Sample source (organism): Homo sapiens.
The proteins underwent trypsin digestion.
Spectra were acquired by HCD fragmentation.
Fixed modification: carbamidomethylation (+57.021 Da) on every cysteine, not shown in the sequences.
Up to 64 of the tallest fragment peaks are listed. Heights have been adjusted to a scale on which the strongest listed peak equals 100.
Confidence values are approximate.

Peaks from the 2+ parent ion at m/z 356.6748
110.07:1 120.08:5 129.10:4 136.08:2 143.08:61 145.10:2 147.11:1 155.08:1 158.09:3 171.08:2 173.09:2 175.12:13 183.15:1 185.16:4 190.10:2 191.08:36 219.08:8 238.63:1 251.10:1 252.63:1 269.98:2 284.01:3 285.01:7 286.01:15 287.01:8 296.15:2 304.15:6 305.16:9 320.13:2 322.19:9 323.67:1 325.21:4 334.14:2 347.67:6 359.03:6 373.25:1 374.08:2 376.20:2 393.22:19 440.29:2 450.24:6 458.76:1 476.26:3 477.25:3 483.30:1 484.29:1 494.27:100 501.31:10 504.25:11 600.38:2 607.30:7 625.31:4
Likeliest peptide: SMTAFR (prob. 99%)
Monoisotopic mass: 711.3374 Da
Error: -3.3 ppm
Matched intensity: 59%
Bond coverage: 5 of 5
From protein: Protein CMSS1 (CMSS1, Q9BQ75)
Species: Homo sapiens
Residues the ladder does not order: none
What each peak is: 175.12 = y1; 322.19 = y2; 393.22 = y3; 494.27 = y4; 625.31 = y5; 219.08 = b2; 320.13 = b3; 158.09 = y1-NH3; 305.16 = y2-NH3; 376.20 = y3-NH3; 476.26 = y4-H2O; 477.25 = y4-NH3; 238.63 = y4-H2O++; 607.30 = y5-H2O; 304.15 = y5-H2O++; 191.08 = a2; 347.67 = precursor-H2O++; 145.10 = TA-CO internal; 155.08 = TA-H2O internal; 173.09 = TA internal; 120.08 = imm(F)